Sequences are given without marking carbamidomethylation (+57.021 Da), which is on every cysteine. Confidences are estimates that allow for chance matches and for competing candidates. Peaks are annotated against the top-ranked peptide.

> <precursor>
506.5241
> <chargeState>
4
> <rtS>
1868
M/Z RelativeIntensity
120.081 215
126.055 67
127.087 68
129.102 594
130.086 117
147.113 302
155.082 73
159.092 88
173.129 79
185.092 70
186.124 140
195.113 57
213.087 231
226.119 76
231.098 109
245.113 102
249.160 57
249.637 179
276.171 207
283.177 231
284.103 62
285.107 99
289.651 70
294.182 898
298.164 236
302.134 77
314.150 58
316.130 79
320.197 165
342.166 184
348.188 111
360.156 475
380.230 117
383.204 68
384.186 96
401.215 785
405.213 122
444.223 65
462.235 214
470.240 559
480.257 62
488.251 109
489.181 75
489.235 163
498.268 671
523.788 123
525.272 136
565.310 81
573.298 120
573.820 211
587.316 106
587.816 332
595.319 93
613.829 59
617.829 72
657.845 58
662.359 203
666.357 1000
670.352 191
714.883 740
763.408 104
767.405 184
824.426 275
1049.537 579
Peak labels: 127.087 [internal GP-CO], 129.102 [y1-H2O], 130.086 [y1-NH3], 147.113 [y1], 155.082 [internal GP], 186.124 [internal GK], 195.113 [internal PP], 226.119 [internal PQ], 249.637 [b5^2], 283.177 [internal PGK], 289.651 [b6-NH3^2], 298.164 [b6^2], 348.188 [y4], 380.230 [internal PPGK], 383.204 [b4-H2O], 384.186 [b4-NH3], 401.215 [b4], 480.257 [b5-H2O], 498.268 [b5], 525.272 [y11^2], 565.310 [internal PGKPQG], 573.298 [y6], 595.319 [b6], 617.829 [y13^2], 657.845 [y14-NH3^2], 666.357 [y14^2], 670.352 [y7], 714.883 [y15^2], 763.408 [y16^2], 767.405 [y8], 824.426 [y9], 1049.537 [y11]
Peptide: KSQGPPPPGKPQGPPPQGGSK 99%
Modified residues: none | Elemental formula: C89H143N27O27 | Calculated monoisotopic mass: 2022.0647 Da | Precursor mass error: +1.3 ppm | Bond coverage: 12 of 20 | Residues the ladder does not order: K1-G4, G9-K10, P11-Q12, P16-Q17, G18-S20

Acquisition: The sample was prepared from Homo sapiens. Conditions of this sample: material: stimulated saliva; extract: LysC and trypsin digest; method: nano-LC C18 reversed phase, Q Exactive HF, top12 DDA HCD. MS2 fragmentation method: HCD.